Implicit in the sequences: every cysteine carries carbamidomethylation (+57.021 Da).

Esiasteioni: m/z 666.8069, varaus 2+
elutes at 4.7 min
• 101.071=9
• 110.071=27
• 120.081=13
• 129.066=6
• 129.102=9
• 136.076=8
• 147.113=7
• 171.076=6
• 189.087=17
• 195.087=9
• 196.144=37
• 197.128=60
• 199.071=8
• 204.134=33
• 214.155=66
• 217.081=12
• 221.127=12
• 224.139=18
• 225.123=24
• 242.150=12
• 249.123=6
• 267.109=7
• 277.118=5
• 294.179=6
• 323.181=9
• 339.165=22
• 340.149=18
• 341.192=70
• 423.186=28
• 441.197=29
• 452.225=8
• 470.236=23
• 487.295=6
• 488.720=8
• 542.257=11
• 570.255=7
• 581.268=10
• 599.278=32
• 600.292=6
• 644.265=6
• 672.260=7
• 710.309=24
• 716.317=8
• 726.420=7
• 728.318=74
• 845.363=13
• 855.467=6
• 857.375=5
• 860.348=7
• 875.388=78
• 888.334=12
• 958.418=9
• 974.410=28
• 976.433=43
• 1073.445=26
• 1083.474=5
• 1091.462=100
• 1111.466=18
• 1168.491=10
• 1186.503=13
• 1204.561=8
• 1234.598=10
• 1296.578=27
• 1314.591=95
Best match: QLDTFEEEHGK 0.99
PTMs: none
Molecular formula: C57H85N15O22
Error: -0.1 ppm
Intensity explained: 73%
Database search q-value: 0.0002
Measured neutral mass: 1331.599 Da
Annotation:
• 101.071=9 = a1
• 110.071=27 = imm(H)
• 120.081=13 = imm(F)
• 129.066=6 = unassigned
• 129.102=9 = y1-H2O
• 136.076=8 = unassigned
• 147.113=7 = y1
• 171.076=6 = unassigned
• 189.087=17 = DT-CO internal
• 195.087=9 = HG internal
• 196.144=37 = unassigned
• 197.128=60 = unassigned
• 199.071=8 = DT-H2O internal
• 204.134=33 = y2
• 214.155=66 = a2
• 217.081=12 = DT internal
• 221.127=12 = TF-CO internal
• 224.139=18 = b2-H2O
• 225.123=24 = b2-NH3
• 242.150=12 = b2
• 249.123=6 = TF internal
• 267.109=7 = EH internal
• 277.118=5 = FE internal
• 294.179=6 = unassigned
• 323.181=9 = y3-H2O
• 339.165=22 = b3-H2O
• 340.149=18 = b3-NH3
• 341.192=70 = y3
• 423.186=28 = unassigned
• 441.197=29 = b4-NH3
• 452.225=8 = y4-H2O
• 470.236=23 = y4
• 487.295=6 = unassigned
• 488.720=8 = y8++
• 542.257=11 = unassigned
• 570.255=7 = unassigned
• 581.268=10 = y5-H2O
• 599.278=32 = y5
• 600.292=6 = unassigned
• 644.265=6 = unassigned
• 672.260=7 = unassigned
• 710.309=24 = y6-H2O
• 716.317=8 = b6-H2O
• 726.420=7 = unassigned
• 728.318=74 = y6
• 845.363=13 = b7-H2O
• 855.467=6 = unassigned
• 857.375=5 = y7-H2O
• 860.348=7 = unassigned
• 875.388=78 = y7
• 888.334=12 = unassigned
• 958.418=9 = y8-H2O
• 974.410=28 = b8-H2O
• 976.433=43 = y8
• 1073.445=26 = y9-H2O
• 1083.474=5 = unassigned
• 1091.462=100 = y9
• 1111.466=18 = b9-H2O
• 1168.491=10 = b10-H2O
• 1186.503=13 = b10
• 1204.561=8 = y10
• 1234.598=10 = unassigned
• 1296.578=27 = unassigned
• 1314.591=95 = unassigned

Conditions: Conditions of this sample: material: cells. Protease for the digest: trypsin. Analysis was carried out on Orbitrap Fusion Lumos.